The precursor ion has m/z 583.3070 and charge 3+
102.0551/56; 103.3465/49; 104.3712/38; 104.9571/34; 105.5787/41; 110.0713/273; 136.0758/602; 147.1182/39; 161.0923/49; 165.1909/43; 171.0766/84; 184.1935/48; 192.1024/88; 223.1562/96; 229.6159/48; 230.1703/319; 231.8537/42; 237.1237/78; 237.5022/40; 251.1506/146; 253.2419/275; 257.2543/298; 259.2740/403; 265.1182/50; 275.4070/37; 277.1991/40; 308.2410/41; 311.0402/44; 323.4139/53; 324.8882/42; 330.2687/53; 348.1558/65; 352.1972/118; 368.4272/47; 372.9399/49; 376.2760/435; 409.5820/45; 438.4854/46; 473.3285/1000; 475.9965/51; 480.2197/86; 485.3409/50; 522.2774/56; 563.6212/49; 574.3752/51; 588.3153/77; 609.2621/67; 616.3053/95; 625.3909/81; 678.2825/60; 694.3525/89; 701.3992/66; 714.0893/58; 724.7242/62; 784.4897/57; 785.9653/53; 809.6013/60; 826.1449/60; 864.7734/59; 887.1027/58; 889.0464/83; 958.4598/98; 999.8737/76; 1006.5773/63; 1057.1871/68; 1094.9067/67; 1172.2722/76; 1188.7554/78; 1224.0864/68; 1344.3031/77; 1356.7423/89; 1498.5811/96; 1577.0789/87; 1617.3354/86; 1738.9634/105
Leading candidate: YTTLHLNDESTPK(+229.16) [secure]
Elemental formula: C74[13C]4H123N18[15N]O26
Calculated monoisotopic mass: 1746.8991 Da
Backbone bonds with an ion: 6 of 12
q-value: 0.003
Protein match: CYRIA/CYRIB Rac1 binding domain-containing protein (MGAL_10B050588, A0A8B6FTK4)
Residues: 306-318
Measured neutral mass: 1746.899 Da
Peak annotations: 102.0551 (E immonium), 110.0713 (H immonium), 136.0758 (Y immonium), 230.1703 (cleaved tag), 237.1237 (a2), 265.1182 (b2), 348.1558 (b3-H2O), 352.1972 (internal TLH), 376.2760 (y1), 473.3285 (y2), 480.2197 (internal HLND), 574.3752 (y3), 588.3153 (a5), 616.3053 (b5), 958.4598 (b8)

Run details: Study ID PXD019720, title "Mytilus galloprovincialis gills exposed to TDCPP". Species sampled: Mytilus galloprovincialis. Experimental condition: run type: fraction series; material: gills; mixed conditions: control, solvent control (acetone) and TDCPP 10 µg/L at 7 and 28 days; extract: high pH reversed-phase peptide fraction; fraction: fraction 2. Cleavage enzyme: trypsin. Measured on LTQ Orbitrap Elite.